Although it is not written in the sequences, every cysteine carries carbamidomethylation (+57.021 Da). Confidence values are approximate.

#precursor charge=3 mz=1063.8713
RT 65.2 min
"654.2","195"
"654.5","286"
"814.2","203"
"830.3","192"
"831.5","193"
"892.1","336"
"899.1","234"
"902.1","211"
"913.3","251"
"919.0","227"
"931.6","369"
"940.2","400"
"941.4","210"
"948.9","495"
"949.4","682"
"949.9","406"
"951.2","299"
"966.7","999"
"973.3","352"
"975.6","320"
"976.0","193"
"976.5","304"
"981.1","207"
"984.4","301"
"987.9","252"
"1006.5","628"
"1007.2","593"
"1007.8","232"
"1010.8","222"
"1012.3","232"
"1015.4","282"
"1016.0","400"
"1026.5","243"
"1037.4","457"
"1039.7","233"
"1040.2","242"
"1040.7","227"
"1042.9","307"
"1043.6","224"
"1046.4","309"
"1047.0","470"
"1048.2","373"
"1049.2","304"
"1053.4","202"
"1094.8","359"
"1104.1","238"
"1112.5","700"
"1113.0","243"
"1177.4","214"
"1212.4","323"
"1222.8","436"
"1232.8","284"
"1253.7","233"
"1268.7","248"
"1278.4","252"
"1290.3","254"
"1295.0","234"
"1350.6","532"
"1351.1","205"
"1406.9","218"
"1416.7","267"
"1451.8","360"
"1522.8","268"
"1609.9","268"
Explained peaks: 654.5 y6, 919.0 y17++, 949.4 b17++, 966.7 y9, 1039.7 b19-H2O++, 1047.0 y19++, 1094.8 y10, 1112.5 b20++, 1212.4 b22++, 1222.8 y11, 1268.7 b23++, 1350.6 b24++, 1406.9 y13
ID: TNIVSPFAMHQQQVAMLAQQQALYMAAAK (90%)
Modifications: none | Theoretical neutral mass: 3188.5933 Da | Precursor error: -0.4 ppm | Backbone bonds with an ion: 10 of 28 | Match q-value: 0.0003

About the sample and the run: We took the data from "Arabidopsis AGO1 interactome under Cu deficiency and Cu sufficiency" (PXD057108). The origin of the sample is Arabidopsis thaliana. Conditions of this sample: strain: Col-0; material: seedlings; time: 12 days growth; extract: Strep-Tactin affinity purification of TST-AGO1 complexes. Proteins were digested with trypsin. Instrument used: Orbitrap Fusion. Fragmentation used: CID. Expect fragment mass errors of up to 0.5 m/z.